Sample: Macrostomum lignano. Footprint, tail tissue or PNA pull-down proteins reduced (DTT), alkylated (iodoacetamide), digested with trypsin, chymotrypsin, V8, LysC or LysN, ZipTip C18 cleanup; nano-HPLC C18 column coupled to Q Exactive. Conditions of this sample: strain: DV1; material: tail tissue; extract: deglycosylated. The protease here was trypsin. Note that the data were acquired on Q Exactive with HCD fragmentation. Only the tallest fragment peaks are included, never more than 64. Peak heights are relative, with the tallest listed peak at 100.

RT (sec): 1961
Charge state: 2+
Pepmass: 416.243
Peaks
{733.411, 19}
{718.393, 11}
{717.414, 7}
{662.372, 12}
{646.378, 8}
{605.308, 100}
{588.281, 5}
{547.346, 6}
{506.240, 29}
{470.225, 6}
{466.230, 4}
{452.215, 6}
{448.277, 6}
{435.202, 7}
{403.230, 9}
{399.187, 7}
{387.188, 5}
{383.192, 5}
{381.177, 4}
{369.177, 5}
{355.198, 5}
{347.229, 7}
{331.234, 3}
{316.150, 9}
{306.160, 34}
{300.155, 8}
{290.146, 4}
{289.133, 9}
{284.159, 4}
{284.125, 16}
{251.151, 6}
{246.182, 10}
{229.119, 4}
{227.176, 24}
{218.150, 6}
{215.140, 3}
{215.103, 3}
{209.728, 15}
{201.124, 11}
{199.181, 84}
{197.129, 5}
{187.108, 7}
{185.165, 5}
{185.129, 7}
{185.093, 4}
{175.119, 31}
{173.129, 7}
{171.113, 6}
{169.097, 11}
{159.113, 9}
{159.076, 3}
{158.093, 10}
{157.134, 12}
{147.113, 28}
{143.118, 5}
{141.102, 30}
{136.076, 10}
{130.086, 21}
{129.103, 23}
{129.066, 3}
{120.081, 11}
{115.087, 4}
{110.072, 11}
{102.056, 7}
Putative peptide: LIVAEMR (99%)
Modifications: none
Calculated mass: 830.4684 Da
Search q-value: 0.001
Annotated peaks:
mz,ion
102.056,E immonium
143.118,internal VA-CO
158.093,y1-NH3
171.113,internal VA
175.119,y1
199.181,a2
227.176,b2
289.133,y2-NH3
300.155,internal VAE
306.160,y2
435.202,y3
506.240,y4
588.281,y5-NH3
605.308,y5
718.393,y6